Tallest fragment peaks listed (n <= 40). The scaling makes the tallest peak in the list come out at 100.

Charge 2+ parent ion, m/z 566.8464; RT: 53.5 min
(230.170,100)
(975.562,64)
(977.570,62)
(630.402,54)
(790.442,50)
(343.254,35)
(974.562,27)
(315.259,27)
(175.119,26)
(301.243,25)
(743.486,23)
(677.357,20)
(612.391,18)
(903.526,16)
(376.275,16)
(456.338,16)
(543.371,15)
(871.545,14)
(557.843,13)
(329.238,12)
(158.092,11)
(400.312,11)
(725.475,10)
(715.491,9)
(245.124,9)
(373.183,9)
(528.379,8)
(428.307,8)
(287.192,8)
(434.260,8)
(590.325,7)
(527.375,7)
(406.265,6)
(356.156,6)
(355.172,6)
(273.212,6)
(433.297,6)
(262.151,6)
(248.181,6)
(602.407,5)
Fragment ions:
* 175.119 = y1 +R
* 262.151 = y2 +S
* 590.325 = y5 +SIQ
* 677.357 = y6 +S
* 790.442 = y7 +L
* 343.254 = b1 +(+229.16)-I
* 456.338 = b2 +L
* 543.371 = b3 +S
* 630.402 = b4 +S
* 743.486 = b5 +I
* 871.545 = b6 +Q
* 158.092 = y1-NH3
* 245.124 = y2-NH3
* 373.183 = y3-NH3
* 612.391 = b4-H2O
* 725.475 = b5-H2O
* 315.259 = a1
* 602.407 = a4
* 715.491 = a5
* 557.843 = parent-H2O^2
* 230.170 = tag ion
Call: (+229.16)-ILSSIQSR
Estimated probability: 99%
Mods: a TMT 6/10/11-plex tag on the N-terminus
Mass error: -2.8 ppm
Source protein: Protein unc-13 homolog 4B (stac, Q9VBY8)
Measured neutral mass: 1131.678 Da
Stretches of unproven order: none

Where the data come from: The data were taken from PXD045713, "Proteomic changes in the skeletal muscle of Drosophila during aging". The analysed material came from Drosophila melanogaster. Recorded for this sample: run type: fraction series; strain: w1118; material: thorax (skeletal muscle), male; mixed conditions: age 1 week and 8 weeks; fraction: 9. Digestion: trypsin. How were the spectra acquired? On Orbitrap Fusion, using HCD.